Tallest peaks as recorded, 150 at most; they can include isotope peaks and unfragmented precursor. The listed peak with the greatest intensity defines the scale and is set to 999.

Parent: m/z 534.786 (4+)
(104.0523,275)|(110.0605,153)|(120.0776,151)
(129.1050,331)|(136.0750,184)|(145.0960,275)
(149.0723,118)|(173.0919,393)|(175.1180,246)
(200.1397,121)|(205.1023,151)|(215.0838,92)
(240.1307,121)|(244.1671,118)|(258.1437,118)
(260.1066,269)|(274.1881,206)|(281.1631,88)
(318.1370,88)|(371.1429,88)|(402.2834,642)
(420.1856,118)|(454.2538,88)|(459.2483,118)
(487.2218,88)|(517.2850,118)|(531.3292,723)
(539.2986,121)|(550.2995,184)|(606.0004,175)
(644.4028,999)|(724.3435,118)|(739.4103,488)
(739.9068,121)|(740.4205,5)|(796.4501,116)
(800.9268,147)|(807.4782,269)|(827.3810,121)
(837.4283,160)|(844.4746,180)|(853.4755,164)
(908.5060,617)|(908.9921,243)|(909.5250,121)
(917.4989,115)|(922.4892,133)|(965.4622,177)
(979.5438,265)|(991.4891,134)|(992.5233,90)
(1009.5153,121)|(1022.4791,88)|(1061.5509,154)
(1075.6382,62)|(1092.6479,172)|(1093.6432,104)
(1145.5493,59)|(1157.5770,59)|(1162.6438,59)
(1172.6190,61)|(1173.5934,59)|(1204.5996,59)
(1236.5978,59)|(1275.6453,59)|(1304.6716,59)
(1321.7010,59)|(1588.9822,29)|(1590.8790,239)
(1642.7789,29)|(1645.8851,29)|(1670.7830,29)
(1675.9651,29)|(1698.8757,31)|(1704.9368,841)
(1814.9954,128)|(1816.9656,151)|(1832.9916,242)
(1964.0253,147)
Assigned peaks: 175.1180 [y(1) +R], 274.1881 [y(2) +V], 402.2834 [y(3) +K], 531.3292 [y(4) +E], 644.4028 [y(5) +L], 807.4782 [y(6) +Y], 908.5060 [y(7) +T], 979.5438 [y(8) +A], 1092.6479 [y(9) +L], 739.4103 [y(12)^2+ +NDR], 1590.8790 [y(13) +L], 1704.9368 [y(14) +N], 1832.9916 [y(15) +Q], 1964.0253 [y(16) +M], 173.0919 [b(2) +AT], 1157.5770 [b(10)], 844.4746 [y(14)-NH3^2+], 1814.9954 [y(15)-H2O], 145.0960 [a(2)], 258.1437 [int. EK], 260.1066 [int. MQ], 104.0523 [imm(M)], 136.0750 [imm(Y)], 739.9068 [y(12)^2+ isotope], 1093.6432 [y(9) isotope]
Putative IDs:
* ATMQNLNDRLATYLEKVR (prob. 0.99)
Modifications: none
Molecular formula: C91H154N28O29S
Calculated mass: 2135.1157 Da
Share of listed intensity explained: 59%
Bonds covered: 14 of 17

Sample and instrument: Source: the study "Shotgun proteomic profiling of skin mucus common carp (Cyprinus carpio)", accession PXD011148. The sample originates from Cyprinus carpio. Conditions of this sample: material: skin mucus; treatment: Ichthyophthirius multifiliis exposure by cohabitation; time: 1 day post-exposure; group: exposed 1 day. The peptides come from proteins digested with trypsin. Note that the instrument was TripleTOF 5600.